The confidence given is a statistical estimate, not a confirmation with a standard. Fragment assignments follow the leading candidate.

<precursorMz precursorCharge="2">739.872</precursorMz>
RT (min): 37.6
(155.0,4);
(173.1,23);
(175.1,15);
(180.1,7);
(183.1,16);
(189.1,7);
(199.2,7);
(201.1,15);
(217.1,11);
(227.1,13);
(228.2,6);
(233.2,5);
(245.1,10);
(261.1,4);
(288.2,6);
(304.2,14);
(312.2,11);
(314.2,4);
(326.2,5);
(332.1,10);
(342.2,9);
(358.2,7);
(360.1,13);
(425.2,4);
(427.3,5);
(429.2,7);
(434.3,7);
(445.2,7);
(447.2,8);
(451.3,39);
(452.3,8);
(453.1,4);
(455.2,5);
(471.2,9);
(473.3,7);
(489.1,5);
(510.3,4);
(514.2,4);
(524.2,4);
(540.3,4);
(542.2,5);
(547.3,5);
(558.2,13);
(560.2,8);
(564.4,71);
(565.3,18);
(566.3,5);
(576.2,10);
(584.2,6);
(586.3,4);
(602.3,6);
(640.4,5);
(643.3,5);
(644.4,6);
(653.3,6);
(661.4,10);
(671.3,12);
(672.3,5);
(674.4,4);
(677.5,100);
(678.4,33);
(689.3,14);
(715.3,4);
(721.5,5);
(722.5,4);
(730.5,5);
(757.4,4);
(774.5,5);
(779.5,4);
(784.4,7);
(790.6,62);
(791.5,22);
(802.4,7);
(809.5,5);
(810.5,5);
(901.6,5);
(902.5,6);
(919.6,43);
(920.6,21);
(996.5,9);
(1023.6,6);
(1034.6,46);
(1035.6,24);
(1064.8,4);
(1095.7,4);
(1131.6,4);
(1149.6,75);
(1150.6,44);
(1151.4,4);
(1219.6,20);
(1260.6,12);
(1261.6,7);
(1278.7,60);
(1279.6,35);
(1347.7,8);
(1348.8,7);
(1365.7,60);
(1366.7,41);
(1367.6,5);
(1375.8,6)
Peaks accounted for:
| m/z | ion |
|---|---|
| 173.1 | a2 |
| 175.1 | y1 |
| 183.1 | b2-H2O |
| 201.1 | b2 |
| 304.2 | y2 |
| 312.2 | b3-H2O |
| 427.3 | b4-H2O |
| 434.3 | y3-NH3 |
| 445.2 | b4 |
| 451.3 | y3 |
| 452.3 | y3 isotope |
| 542.2 | b5-H2O |
| 547.3 | y4-NH3 |
| 560.2 | b5 |
| 564.4 | y4 |
| 565.3 | y4 isotope |
| 671.3 | b6-H2O |
| 672.3 | b6-H2O isotope |
| 677.5 | y5 |
| 678.4 | y5 isotope |
| 689.3 | b6 |
| 784.4 | b7-H2O |
| 790.6 | y6 |
| 791.5 | y6 isotope |
| 802.4 | b7 |
| 901.6 | y7-H2O |
| 902.5 | y7-NH3 |
| 919.6 | y7 |
| 920.6 | y7 isotope |
| 1034.6 | y8 |
| 1035.6 | y8 isotope |
| 1131.6 | y9-H2O |
| 1149.6 | y9 |
| 1150.6 | y9 isotope |
| 1260.6 | y10-H2O |
| 1278.7 | y10 |
| 1279.6 | y10 isotope |
| 1347.7 | y11-H2O |
| 1365.7 | y11 |
| 1366.7 | y11 isotope |
Peptide: LSEDDEIILFER
Match confidence: 99%
Modifications: none
Chemical formula: C65H103N15O24
Bonds covered: 11 of 11

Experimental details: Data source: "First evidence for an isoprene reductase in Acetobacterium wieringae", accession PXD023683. Sample conditions: organism: enrichment culture (Acetobacterium wieringae and Comamonas sp.); material: cells; medium: H2/bicarbonate minimal medium; treatment: no isoprene; time: 10 days. Peptides were produced with trypsin as the protease. Recorded with HCD fragmentation (instrument: Orbitrap Fusion Lumos). Fragment m/z values are accurate only to about 0.5.